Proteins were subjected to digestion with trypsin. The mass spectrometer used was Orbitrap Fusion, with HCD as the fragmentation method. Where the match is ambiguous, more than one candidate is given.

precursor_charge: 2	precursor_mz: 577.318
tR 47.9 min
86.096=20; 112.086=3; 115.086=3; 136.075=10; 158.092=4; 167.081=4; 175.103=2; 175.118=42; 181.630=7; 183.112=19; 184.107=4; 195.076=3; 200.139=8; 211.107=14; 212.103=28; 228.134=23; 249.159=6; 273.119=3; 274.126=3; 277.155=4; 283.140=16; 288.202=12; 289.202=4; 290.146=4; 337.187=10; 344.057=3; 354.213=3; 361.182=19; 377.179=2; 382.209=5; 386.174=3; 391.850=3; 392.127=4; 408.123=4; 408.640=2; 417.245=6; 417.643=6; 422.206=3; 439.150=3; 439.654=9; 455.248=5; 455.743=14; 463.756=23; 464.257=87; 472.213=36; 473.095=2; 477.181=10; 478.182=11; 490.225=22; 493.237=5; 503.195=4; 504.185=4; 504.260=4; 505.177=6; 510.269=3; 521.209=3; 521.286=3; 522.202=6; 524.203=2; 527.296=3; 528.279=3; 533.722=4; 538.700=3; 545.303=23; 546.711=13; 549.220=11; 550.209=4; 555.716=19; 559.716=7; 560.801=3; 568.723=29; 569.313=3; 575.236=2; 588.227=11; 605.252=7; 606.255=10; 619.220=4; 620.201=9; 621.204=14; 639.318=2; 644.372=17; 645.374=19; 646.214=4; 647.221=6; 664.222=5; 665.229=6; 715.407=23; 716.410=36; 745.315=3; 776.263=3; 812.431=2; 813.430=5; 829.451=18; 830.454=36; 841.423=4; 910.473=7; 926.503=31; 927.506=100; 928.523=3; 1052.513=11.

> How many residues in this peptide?
Number of residues: 10.

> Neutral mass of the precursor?
1152.621 Da, which is the difference m/z − 1.00728 multiplied by 2.

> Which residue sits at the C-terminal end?
Arginine, R.

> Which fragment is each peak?
86.096: imm(L/I)
112.086: imm(R-NH3)
158.092: y1-NH3
175.118: y1
200.139: a2
211.107: b2-NH3
228.134: b2
283.140: int(PNA)
288.202: y2
382.209: int(PNAV)
417.245: y3
422.206: b4-NH3
463.756: y8 2+
493.237: b5-NH3
510.269: b5
527.296: y4-H2O
528.279: y4-NH3
545.303: y4
644.372: y5
715.407: y6
812.431: y7-NH3
829.451: y7
926.503: y8

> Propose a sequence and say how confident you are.
  LNPNAVQELR (99%)

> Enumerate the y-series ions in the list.
y1, y2, y3, y4, y5, y6, y7 and y8.